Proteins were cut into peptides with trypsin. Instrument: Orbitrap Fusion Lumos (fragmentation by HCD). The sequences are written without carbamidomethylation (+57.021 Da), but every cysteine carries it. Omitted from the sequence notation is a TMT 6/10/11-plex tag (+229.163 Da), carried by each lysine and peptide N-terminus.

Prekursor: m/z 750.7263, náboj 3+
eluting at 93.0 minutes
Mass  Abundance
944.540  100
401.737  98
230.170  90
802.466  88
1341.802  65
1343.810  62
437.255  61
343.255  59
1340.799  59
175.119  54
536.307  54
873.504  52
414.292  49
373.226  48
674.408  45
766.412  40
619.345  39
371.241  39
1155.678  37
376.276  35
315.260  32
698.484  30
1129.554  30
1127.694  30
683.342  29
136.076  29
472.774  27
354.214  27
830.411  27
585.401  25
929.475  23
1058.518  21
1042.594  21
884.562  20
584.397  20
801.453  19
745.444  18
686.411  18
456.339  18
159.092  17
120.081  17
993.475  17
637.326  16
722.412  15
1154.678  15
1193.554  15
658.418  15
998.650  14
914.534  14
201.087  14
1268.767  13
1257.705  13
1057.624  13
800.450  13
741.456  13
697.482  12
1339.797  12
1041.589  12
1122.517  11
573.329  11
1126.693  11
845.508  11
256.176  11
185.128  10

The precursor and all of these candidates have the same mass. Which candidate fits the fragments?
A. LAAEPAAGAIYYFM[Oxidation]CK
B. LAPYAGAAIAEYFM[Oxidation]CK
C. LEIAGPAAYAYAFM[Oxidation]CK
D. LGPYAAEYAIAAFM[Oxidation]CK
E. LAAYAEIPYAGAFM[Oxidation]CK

B. The counts of b and y ions that match are 8 for A, 16 for B, 6 for C, 6 for D and 6 for E.

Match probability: 99%
Fragment matches: y1 (376.276); y2 (536.307); y3 (683.342); y4 (830.411); y5 (993.475); y6 (1122.517); y7 (1193.554); b1 (343.255); b2 (414.292); b4 (674.408); b5 (745.444); b6 (802.466); b7 (873.504); b8 (944.540); b9 (1057.624); b11 (1257.705); y3-CH4SO (619.345); y4-CH4SO (766.412); y5-CH4SO (929.475); y6-CH4SO (1058.518); y7-CH4SO (1129.554); a1 (315.260); a7 (845.508); imm(F) (120.081); imm(Y) (136.076); tag ion (230.170)